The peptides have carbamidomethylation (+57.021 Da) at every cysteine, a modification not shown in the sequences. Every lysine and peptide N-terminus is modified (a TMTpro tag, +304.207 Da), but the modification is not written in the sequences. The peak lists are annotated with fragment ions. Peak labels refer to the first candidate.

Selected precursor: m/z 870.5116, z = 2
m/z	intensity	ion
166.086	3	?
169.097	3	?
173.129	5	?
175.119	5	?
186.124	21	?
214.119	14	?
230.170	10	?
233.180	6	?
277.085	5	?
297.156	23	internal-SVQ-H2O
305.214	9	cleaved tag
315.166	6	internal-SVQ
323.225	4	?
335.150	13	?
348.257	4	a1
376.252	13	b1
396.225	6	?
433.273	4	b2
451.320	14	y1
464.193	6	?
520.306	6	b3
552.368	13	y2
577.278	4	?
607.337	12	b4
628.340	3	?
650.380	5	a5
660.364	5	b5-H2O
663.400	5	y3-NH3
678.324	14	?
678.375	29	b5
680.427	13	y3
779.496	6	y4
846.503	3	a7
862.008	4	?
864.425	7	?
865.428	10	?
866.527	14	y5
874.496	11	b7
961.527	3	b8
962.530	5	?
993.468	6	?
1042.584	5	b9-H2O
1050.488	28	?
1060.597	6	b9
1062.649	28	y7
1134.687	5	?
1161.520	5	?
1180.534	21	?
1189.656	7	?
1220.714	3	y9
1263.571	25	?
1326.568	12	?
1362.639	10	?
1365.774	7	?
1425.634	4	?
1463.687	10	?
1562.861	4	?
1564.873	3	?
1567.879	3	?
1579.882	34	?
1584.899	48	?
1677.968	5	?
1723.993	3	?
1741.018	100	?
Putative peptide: AGSSAPVSVQTK [confident, 99%]
Chemical formula: C63[13C]14H132N16[15N]4O24
Calculated mass: 1739.0074 Da
Backbone bonds with an ion: 10 of 11
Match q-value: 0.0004
Protein match: WW domain-binding protein 11 (WBP11, A0A9F2N355)
Protein positions: 620-631
Taxon: Python bivittatus
Observed mass: 1739.009 Da

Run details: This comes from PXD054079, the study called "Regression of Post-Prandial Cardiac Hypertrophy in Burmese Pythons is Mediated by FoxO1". Organism(s): Python bivittatus. The sample: material: heart ventricle tissue; mixed: pooled feeding timepoints (TMT multiplex). Proteins were cut into peptides with trypsin. The mass spectrometer was Q Exactive HF-X. These are deconvoluted peaks, so an ion of higher charge, the precursor included, can appear at its 1+ m/z.